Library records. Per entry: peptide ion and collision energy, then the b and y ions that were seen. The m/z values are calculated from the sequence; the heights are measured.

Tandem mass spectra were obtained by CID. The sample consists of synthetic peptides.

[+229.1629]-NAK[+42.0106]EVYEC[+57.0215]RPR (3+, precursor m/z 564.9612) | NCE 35
[175.1190,5] = y1
[214.6400,1] = y3(2+)
[272.1717,23] = y2
[293.1815,11] = b3(2+)
[294.6554,70] = y4(2+)
[344.2131,6] = b1
[357.7028,9] = b4(2+)
[359.1767,4] = y5(2+)
[407.2370,3] = b5(2+)
[415.2502,11] = b2
[428.2728,2] = y3
[440.7083,10] = y6(2+)
[490.2426,76] = y7(2+)
[553.2900,2] = b7(2+)
[554.7639,3] = y8(2+)
[585.3558,29] = b3
[588.3035,9] = y4
[639.8166,3] = y9(2+)
[675.3351,16] = y10(2+)
[711.3559,40] = b9(2+)
[714.3984,100] = b4
[717.3461,9] = y5
[759.8823,16] = b10(2+)
[813.4668,36] = b5
[880.4094,7] = y6
[976.5301,7] = b6
[979.4778,2] = y7
[1105.5728,22] = b7
[1108.5204,1] = y8
[1265.6034,2] = b8

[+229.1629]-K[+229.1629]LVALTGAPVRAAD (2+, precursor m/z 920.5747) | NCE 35
[429.2274,3] = y9(2+)
[432.2201,3] = y4
[485.7694,2] = y10(2+)
[521.2880,3] = y11(2+)
[531.2885,3] = y5
[571.3891,14] = b7(2+)
[587.4281,40] = b1
[606.9077,23] = b8(2+)
[627.3643,3] = y13(2+)
[628.3413,22] = y6
[655.4340,7] = b9(2+)
[699.3784,10] = y7
[700.5121,36] = b2
[704.9683,14] = b10(2+)
[756.3999,27] = y8
[783.0188,42] = b11(2+)
[799.5806,39] = b3
[818.5374,31] = b12(2+)
[854.0559,100] = b13(2+)
[857.4476,30] = y9
[870.6177,56] = b4
[970.5316,16] = y10
[983.7018,23] = b5
[1041.5687,35] = y11
[1084.7494,14] = b6
[1140.6372,22] = y12
[1141.7709,25] = b7
[1212.8080,39] = b8
[1253.7212,34] = y13
[1408.9292,5] = b10

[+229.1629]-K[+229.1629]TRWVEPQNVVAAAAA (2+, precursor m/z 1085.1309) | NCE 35
[587.4281,5] = b1
[686.3832,2] = y8
[688.4758,1] = b2
[741.3966,1] = y14(2+)
[742.4429,4] = b8(2+)
[791.9205,4] = y15(2+)
[799.4644,30] = b9(2+)
[814.4418,1] = y9
[844.5769,3] = b3
[848.9986,29] = b10(2+)
[898.5328,64] = b11(2+)
[911.4945,5] = y10
[934.0513,81] = b12(2+)
[969.5699,98] = b13(2+)
[1005.0884,100] = b14(2+)
[1030.6562,6] = b4
[1040.5371,92] = y11
[1129.7246,6] = b5
[1258.7672,31] = b6
[1481.7859,2] = y14
[1483.8785,2] = b8
[1582.8336,3] = y15
[1696.9899,3] = b10
[1796.0583,2] = b11

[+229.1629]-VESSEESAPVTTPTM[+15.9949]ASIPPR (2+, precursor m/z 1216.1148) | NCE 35
[369.2245,13] = y3
[458.2812,13] = b2
[545.3132,7] = b3
[761.3879,20] = b5
[890.4305,40] = b6
[977.4625,47] = b7
[985.5135,40] = y9
[1048.4996,100] = b8
[1086.5612,13] = y10
[1145.5524,7] = b9
[1187.6089,27] = y11
[1244.6207,27] = b10
[1345.6685,13] = b11
[1383.7301,73] = y13
[1446.7162,20] = b12
[1454.7672,13] = y14
[1541.7992,20] = y15
[1670.8418,7] = y16

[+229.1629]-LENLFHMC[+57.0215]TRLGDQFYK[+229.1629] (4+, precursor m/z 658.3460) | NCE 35
[270.1732,1] = y2(2+)
[343.2543,4] = b1
[376.2757,30] = y1
[472.2969,6] = b2
[492.2792,36] = b6(2+)
[493.7609,4] = y6(2+)
[506.2642,2] = y10(3+)
[511.2619,5] = b10(3+)
[539.3391,20] = y2
[548.9566,4] = b11(3+)
[550.3029,4] = y7(2+)
[557.7995,8] = b7(2+)
[567.9637,4] = b12(3+)
[586.3398,18] = b3
[595.6306,23] = y12(3+)
[606.3060,100] = b13(3+)
[628.3535,7] = y8(2+)
[637.8148,27] = b8(2+)
[644.6534,15] = y13(3+)
[648.9922,15] = b14(3+)
[678.8773,9] = y9(2+)
[682.3481,4] = y14(3+)
[686.4075,9] = y3
[688.3386,6] = b9(2+)
[698.0150,13] = b15(3+)
[699.4238,30] = b4
[720.3624,3] = y15(3+)
[752.3695,4] = b16(3+)
[758.8926,63] = y10(2+)
[763.3766,3] = y16(3+)
[766.3892,3] = b10(2+)
[814.4661,29] = y4
[822.9312,2] = b11(2+)
[824.4128,93] = y11(2+)
[846.4922,42] = b5
[851.4420,2] = b12(2+)
[892.9423,40] = y12(2+)
[908.9554,18] = b13(2+)
[966.4765,5] = y13(2+)
[972.9847,7] = b14(2+)
[983.5512,2] = b6
[1046.5189,4] = b15(2+)
[1099.5985,1] = y7

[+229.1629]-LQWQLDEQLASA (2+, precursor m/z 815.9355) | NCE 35
[343.2543,24] = b1
[471.3128,24] = b2
[618.3093,12] = y6
[657.3922,29] = b3
[733.3363,12] = y7
[785.4507,100] = b4
[846.4203,6] = y8
[898.5348,53] = b5
[974.4789,6] = y9
[1013.5618,29] = b6
[1142.6044,24] = b7
[1270.6630,41] = b8
[1383.7469,18] = b9

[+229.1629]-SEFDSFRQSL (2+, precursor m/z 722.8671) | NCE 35
[317.2022,5] = b1
[446.2448,13] = b2
[503.2936,2] = y4
[549.7745,29] = b7(2+)
[564.7697,5] = y9(2+)
[593.3132,38] = b3
[613.8038,7] = b8(2+)
[650.3621,5] = y5
[657.3198,48] = b9(2+)
[708.3402,100] = b4
[737.3940,86] = y6
[795.3722,11] = b5
[852.4210,4] = y7
[942.4406,10] = b6
[999.4894,11] = y8
[1098.5417,2] = b7
[1128.5320,5] = y9

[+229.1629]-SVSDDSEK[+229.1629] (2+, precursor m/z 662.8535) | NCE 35
[317.2022,23] = b1
[376.2757,30] = y1
[411.7057,2] = y5(2+)
[416.2707,14] = b2
[503.3027,12] = b3
[504.7560,7] = y7(2+)
[505.3183,15] = y2
[592.3503,100] = y3
[618.3297,80] = b4
[707.3773,58] = y4
[733.3566,94] = b5
[820.3886,3] = b6
[822.4042,16] = y5
[909.4363,26] = y6
[949.4312,19] = b7
[1008.5047,24] = y7

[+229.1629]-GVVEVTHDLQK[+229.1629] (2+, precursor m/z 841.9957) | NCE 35
[287.1917,5] = b1
[376.2757,31] = y1
[386.2601,24] = b2
[435.2558,1] = y5(2+)
[485.3285,23] = b3
[504.3343,16] = y2
[533.7902,4] = b8(2+)
[590.3322,3] = b9(2+)
[614.3711,60] = b4
[617.4184,95] = y3
[649.3693,3] = y9(2+)
[654.3615,6] = b10(2+)
[698.9035,2] = y10(2+)
[713.4395,39] = b5
[732.4453,30] = y4
[814.4872,30] = b6
[869.5042,35] = y5
[951.5461,12] = b7
[970.5519,54] = y6
[1066.5730,100] = b8
[1069.6204,33] = y7
[1179.6571,12] = b9
[1198.6630,25] = y8
[1297.7313,23] = y9
[1307.7157,21] = b10
[1396.7998,3] = y10

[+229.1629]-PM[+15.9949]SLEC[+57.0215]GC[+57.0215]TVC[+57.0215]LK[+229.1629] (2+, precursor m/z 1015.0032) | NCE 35
[376.2757,94] = y1
[474.2584,18] = b2
[489.3598,24] = y2
[505.2722,6] = y6(2+)
[533.7830,6] = y7(2+)
[561.2904,18] = b3
[613.7983,3] = y8(2+)
[649.3904,94] = y3
[674.3745,27] = b4
[678.3196,6] = y9(2+)
[748.4589,39] = y4
[778.3776,9] = y11(2+)
[803.4171,48] = b5
[849.5065,36] = y5
[851.8953,6] = y12(2+)
[963.4477,30] = b6
[1020.4692,9] = b7
[1066.5586,55] = y7
[1180.4999,12] = b8
[1226.5894,100] = y8
[1281.5475,73] = b9
[1355.6318,64] = y9
[1380.6160,39] = b10
[1468.7159,52] = y10
[1540.6466,18] = b11
[1555.7480,24] = y11
[1653.7306,33] = b12

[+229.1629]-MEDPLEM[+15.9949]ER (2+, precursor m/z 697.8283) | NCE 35
[451.1969,3] = y3
[490.2533,3] = b2
[605.2802,100] = b3
[790.3763,72] = y6
[815.4171,3] = b5
[944.4597,12] = b6
[1220.5376,3] = b8